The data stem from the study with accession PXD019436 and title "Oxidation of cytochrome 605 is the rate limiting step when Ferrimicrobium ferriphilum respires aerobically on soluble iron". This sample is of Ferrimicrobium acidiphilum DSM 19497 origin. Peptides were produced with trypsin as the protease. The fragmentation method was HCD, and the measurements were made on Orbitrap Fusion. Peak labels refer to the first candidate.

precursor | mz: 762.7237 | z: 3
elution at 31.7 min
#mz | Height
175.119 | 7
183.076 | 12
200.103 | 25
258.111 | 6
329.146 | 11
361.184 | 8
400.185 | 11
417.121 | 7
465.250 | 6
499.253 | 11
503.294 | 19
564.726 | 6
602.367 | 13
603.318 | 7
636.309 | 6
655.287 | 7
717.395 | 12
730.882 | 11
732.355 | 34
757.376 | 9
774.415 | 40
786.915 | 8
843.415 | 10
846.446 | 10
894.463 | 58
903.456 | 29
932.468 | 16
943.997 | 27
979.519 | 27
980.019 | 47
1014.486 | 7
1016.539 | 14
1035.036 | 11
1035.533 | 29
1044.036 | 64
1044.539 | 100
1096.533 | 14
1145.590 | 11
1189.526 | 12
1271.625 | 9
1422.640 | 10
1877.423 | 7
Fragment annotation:
175.12 → y1
183.08 → b2-NH3
200.10 → b2
258.11 → int. QE
329.15 → b3
400.19 → b4
499.25 → b5
503.29 → y5
602.37 → y6
717.40 → y7
757.38 → y8-NH3
774.42 → y8
786.92 → y15++
894.46 → y17++
903.46 → y9
944.00 → y18++
979.52 → y19++
980.02 → y19++ 13C
1016.54 → y10
1035.04 → y20-H2O++
1035.53 → y20-NH3++
1044.04 → y20++
1044.54 → y20++ 13C
1145.59 → y11
Ranked matches:
1) AQEAVSQLADKQ[Deamidated]LEGDVATGVR - 95%
Molecular formula: C95H160N28O37
Mass error: -0.3 ppm
Explained intensity: 76%
Bonds covered: 13 of 21
Protein's organism: Ferrimicrobium acidiphilum